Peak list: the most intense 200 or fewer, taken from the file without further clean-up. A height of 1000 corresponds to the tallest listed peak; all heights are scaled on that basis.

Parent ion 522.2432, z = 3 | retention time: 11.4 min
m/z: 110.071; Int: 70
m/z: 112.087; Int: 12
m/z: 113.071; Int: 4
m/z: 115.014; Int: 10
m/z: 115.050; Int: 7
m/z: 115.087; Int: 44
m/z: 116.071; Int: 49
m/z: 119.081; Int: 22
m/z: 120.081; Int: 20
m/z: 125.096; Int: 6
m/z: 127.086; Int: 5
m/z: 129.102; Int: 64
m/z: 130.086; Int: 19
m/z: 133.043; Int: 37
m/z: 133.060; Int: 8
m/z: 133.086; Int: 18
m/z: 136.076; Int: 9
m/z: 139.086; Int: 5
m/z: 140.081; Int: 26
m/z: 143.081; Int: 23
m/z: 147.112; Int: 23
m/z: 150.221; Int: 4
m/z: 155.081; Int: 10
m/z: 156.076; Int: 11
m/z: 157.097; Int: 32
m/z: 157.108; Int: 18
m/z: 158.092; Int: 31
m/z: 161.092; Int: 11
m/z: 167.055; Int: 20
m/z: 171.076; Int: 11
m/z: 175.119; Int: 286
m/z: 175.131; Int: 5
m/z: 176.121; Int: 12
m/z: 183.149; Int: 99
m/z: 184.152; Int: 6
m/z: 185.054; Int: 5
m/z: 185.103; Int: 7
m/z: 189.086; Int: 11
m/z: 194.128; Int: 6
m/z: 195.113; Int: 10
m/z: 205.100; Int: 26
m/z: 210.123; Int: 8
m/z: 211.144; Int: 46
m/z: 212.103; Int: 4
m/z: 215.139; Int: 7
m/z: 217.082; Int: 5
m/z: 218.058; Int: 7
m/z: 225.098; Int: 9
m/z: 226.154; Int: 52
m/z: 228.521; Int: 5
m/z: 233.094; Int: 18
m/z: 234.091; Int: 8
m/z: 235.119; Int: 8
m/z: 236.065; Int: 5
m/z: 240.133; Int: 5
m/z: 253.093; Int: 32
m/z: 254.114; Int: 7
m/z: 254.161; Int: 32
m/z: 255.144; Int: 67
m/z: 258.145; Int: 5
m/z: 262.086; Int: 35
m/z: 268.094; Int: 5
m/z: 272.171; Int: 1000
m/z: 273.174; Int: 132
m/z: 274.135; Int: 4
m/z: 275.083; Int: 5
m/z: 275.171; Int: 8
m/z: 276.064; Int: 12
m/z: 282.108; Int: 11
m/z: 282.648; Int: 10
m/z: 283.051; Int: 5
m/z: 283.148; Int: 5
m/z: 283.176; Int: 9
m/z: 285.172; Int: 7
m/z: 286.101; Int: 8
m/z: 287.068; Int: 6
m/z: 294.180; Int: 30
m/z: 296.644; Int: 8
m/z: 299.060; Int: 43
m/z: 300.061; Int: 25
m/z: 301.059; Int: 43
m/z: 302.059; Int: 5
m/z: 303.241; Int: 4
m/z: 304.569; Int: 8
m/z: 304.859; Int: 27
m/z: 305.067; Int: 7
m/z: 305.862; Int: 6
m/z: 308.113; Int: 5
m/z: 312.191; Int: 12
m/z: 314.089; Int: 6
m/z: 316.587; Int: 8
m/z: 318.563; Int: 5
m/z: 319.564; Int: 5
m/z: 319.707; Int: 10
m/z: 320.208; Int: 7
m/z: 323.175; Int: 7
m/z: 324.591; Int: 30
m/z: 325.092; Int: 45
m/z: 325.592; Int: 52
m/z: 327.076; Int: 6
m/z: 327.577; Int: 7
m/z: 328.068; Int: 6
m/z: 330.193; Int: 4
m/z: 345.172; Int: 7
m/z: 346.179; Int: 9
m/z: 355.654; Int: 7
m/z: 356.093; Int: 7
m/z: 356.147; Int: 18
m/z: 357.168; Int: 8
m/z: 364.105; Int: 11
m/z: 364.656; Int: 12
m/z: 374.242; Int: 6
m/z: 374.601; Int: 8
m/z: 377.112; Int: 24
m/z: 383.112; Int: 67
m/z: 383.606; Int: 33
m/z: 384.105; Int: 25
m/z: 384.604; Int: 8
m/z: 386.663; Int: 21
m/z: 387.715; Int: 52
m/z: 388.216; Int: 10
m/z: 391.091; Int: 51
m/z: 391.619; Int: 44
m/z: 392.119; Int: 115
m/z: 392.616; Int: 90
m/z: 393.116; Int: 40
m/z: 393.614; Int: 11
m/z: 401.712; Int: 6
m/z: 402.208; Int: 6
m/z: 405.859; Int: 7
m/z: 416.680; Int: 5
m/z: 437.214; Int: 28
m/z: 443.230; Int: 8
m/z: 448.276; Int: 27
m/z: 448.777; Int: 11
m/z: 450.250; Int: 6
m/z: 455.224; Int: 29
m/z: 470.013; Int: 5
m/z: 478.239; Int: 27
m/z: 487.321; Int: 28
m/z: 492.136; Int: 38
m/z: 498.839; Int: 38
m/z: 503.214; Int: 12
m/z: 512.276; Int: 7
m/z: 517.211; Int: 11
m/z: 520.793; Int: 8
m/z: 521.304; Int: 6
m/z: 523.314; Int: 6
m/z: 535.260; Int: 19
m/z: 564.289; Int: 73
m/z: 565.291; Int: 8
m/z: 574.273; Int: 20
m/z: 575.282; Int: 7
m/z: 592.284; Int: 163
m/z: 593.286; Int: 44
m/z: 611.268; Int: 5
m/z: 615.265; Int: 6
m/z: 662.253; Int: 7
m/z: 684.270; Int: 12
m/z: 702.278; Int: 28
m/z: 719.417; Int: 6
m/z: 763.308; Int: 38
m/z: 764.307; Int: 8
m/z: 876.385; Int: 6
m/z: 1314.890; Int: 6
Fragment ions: y2 at 272.17, y1 at 175.12, b6 at 592.28, y2 M+1 at 273.17, PL-CO internal at 183.15, a6 at 564.29, imm. H at 110.07, y2-NH3 at 255.14, PK internal at 226.15, C(+57.02)DD internal at 391.09, PL internal at 211.14, b6 M+1 at 593.29, y6 at 763.31, TC(+57.02)DD internal at 492.14, imm. C(cam) at 133.04, TC(+57.02) internal at 262.09, DH internal at 253.09, y2-H2O at 254.16, y1-NH3 at 158.09, PLT-H2O internal at 294.18, b5 at 455.22, PLTC(+57.02)DD internal at 702.28, b5-H2O at 437.21, PKDH internal at 478.24, TC(+57.02)D internal at 377.11, b6-H2O at 574.27, y1-H2O at 157.11, PLT internal at 312.19, C(+57.02)D internal at 276.06, y1 M+1 at 176.12, imm. R-NH3 at 112.09, GP internal at 155.08, GPK internal at 283.18, DH-CO internal at 225.10, y6 M+1 at 764.31, a6 M+1 at 565.29, TC(+57.02)-CO internal at 234.09, b6 2+ at 296.64, HP internal at 235.12, b9-H2O 2+ at 443.23, y5 at 662.25, b7 2+ at 345.17, LT internal at 215.14, b6-H2O M+1 at 575.28, b2 at 115.05, b8 2+ at 401.71, y7 at 876.39, PL-CO internal M+1 at 184.15, GP-CO internal at 127.09, b3 at 212.10
Peptide candidates:
- GGPKDHPLTC(+57.02)DDPR (confidence 0.85)
Modifications: carbamidomethylation on C10; Formula: C64H101N21O23S; Monoisotopic mass: 1563.7100 Da; Precursor mass error: -1.4 ppm; Explained intensity: 59%; Cleavages seen: 9 of 13; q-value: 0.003; Precursor neutral mass: 1563.708 Da; Order taken from the database: K4-D5, C10-D12

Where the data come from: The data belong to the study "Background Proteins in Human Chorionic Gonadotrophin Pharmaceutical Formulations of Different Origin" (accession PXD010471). Origin (species): Homo sapiens. The peptides result from digestion with trypsin. Run on Q Exactive, fragmented with HCD.